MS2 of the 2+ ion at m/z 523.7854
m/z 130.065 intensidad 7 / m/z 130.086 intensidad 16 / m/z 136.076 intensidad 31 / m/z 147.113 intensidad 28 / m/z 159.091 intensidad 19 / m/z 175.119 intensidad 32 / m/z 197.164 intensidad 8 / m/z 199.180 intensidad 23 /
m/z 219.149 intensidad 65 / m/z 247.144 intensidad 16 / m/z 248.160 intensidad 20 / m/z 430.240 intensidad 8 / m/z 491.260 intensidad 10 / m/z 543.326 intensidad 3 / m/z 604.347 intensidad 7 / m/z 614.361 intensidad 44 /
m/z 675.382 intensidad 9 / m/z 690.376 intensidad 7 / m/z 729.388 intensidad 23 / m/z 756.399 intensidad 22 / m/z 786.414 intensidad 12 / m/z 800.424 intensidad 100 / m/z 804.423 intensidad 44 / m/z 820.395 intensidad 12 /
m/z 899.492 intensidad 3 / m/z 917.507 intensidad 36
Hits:
1) FVAN[+0.9840]ALSPAR (confidence 99%)
Modified residues: deamidation on N4; Error: +0.6 ppm; Matched intensity: 49%; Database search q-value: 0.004; Neutral mass: 1045.556 Da
Peaks accounted for:
- y1, 175.119
- y4, 430.240
- y5, 543.326
- y6, 614.361
- y7, 729.388
- y8, 800.424
- y9, 899.492
- b2, 247.144
- a2, 219.149

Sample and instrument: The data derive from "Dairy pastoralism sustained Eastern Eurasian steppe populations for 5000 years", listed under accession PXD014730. Sample conditions: organism: Homo sapiens (ancient); material: dental calculus; extract: demineralized, SP3 protein extraction. Proteolysis was carried out with trypsin. MS used: Q Exactive.